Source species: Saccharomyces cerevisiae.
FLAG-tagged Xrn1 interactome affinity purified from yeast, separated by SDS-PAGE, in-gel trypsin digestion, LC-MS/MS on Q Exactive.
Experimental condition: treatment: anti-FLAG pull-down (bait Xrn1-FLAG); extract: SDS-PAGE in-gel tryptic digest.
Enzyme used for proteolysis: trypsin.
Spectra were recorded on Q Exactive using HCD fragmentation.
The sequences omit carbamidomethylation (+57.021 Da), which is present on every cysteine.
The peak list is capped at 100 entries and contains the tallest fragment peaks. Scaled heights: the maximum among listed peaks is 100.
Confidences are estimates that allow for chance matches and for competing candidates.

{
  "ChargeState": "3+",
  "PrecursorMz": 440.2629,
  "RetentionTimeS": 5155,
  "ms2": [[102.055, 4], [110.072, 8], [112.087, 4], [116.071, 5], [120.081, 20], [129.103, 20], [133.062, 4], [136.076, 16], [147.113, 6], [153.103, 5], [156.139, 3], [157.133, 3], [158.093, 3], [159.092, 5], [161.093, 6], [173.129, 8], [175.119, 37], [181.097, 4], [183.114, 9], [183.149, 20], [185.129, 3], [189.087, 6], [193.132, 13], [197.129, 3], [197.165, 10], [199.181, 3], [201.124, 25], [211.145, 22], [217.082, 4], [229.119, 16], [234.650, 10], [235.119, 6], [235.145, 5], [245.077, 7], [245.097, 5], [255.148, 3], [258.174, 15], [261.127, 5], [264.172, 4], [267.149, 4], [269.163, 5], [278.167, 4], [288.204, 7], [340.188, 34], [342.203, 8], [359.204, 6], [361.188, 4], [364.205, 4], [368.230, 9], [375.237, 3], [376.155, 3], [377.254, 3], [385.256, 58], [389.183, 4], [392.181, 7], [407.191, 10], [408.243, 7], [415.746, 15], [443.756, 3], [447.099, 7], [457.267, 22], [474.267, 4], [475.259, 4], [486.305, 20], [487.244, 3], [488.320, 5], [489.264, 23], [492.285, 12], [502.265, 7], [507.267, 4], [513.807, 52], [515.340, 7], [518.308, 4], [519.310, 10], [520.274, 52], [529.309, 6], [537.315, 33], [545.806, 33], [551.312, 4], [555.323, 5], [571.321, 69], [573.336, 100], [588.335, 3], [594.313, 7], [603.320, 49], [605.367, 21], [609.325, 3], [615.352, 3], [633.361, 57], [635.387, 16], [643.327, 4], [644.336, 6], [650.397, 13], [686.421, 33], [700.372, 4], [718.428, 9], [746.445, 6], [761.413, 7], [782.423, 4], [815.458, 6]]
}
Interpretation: KYDIIISTPLR
Confidence in the match: very high, 99%
PTMs: none
Error: +0.9 ppm
Explained intensity: 40%
Protein match: ATP-dependent RNA helicase ROK1 (ROK1, P45818)
Position in protein: 249-259
Precursor neutral mass: 1317.767 Da
Order not fixed by the main ion series: K1-D3
Marked peaks: y_1 = 175.12 | y_2 = 288.20 | y_3 = 385.26 | y_3^2 = 193.13 | y_4 = 486.31 | y_5 = 573.34 | y_6 = 686.42 | b_3 = 407.19 | b_4 = 520.27 | b_5 = 633.36 | b_6 = 746.45 | y_1-NH3 = 158.09 | y_3-NH3 = 368.23 | y_4-H2O^2 = 234.65 | y_4-NH3^2 = 235.15 | y_5-H2O = 555.32 | y_5-H2O^2 = 278.17 | b_3-H2O = 389.18 | b_4-H2O = 502.27 | b_5-H2O = 615.35 | a_2 = 264.17 | a_4 = 492.29 | a_5 = 605.37 | internal DII = 342.20 | internal YDI = 392.18 | R-NH3 immonium = 112.09 | Y immonium = 136.08